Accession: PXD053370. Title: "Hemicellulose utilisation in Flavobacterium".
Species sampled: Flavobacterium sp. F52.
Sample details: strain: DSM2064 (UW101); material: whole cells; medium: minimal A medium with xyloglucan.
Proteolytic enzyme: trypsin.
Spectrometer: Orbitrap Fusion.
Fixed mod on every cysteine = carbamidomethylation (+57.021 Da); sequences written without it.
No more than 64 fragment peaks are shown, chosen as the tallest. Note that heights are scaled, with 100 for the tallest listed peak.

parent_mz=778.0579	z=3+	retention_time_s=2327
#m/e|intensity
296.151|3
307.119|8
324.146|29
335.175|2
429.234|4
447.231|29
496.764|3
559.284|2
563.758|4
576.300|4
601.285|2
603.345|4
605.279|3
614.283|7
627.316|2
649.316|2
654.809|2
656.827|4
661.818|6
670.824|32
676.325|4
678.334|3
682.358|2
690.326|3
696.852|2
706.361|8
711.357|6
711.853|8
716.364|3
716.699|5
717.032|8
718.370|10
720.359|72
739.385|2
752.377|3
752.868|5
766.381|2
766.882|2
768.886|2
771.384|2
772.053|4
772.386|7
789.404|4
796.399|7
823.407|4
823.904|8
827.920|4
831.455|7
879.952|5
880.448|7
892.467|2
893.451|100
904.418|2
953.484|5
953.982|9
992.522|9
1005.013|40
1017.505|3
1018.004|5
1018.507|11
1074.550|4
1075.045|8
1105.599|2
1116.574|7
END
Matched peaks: y3 +MGK at 335.175 | y6 +SFI at 682.358 | y7 +G at 739.385 | y8 +G at 796.399 | y9 +P at 893.451 | y9++ at 447.231 | y10 +V at 992.522 | y10++ at 496.764 | y11 +L at 1105.599 | y16++ at 827.920 | y19++ +PEK at 1005.013 | b2 +WH at 324.146 | b5 +PEK at 678.334 | b9++ at 563.758 | b10++ +T at 614.283 | b11++ +L at 670.824 | b12++ +V at 720.359 | b13++ +P at 768.886 | b10-H2O++ at 605.279 | b11-H2O++ at 661.818 | b12-H2O++ at 711.357 | b12-NH3++ at 711.853 | a2 at 296.151 | prec-H2O+++ at 772.053 | prec-NH3+++ at 772.386 | internal PGGSFI at 559.284
Sequences that fit: {"WHPEKPYGMTLVPGGSFIMGK": "99%"}
Modifications: none
Calculated mass: 2331.1544 Da
Precursor error: -1.1 ppm
Matched intensity: 68%
Bond coverage: 10 of 20
Precursor neutral mass: 2331.152 Da
Residues whose order the peaks leave open: W1-H2, P3-K5, P6-M9, S16-I18, M19-K21
Probably mixed in: SVIEFLNNKSENQIDSLEVR (3+), giving b4 at 429.234 | b5 at 576.300 | y5 at 603.345 | y6 at 718.370 | y7 at 831.455